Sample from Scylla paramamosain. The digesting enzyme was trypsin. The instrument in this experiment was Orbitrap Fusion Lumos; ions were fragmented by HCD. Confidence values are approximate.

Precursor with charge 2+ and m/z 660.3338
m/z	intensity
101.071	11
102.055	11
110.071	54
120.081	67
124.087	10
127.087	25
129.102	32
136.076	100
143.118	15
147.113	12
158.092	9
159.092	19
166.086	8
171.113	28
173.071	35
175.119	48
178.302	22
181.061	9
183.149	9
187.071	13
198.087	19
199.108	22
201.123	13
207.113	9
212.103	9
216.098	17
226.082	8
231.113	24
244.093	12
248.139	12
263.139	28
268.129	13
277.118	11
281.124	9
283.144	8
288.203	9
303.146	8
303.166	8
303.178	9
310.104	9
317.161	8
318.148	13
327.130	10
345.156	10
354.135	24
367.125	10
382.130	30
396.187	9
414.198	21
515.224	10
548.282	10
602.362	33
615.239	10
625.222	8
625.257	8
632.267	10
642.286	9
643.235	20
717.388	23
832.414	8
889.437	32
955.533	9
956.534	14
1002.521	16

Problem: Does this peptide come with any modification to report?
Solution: Yes, the peptide carries oxidation on M3 and deamidation on N7.

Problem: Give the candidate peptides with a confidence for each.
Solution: VAM[Oxidation]IGDN[Deamidated]GGSLLR
Posterior probability: 0.99

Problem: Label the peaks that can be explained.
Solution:
175.119 → y1+
288.203 → y2+
602.362 → y6+
717.388 → y7+
832.414 → y8+
889.437 → y9+
1002.521 → y10+
171.113 → b2+
318.148 → b3+
158.092 → y1-NH3+
143.118 → a2+

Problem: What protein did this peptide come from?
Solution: MICOS complex subunit MIC60 (O3P69_009460, A0AAW0SUN8), residues 623 to 635.

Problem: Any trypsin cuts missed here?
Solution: No, none.

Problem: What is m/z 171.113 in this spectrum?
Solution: mz=171.113; ion=b2+; description=the first 2 residues (VA), charge 1+

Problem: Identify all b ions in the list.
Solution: b2 and b3.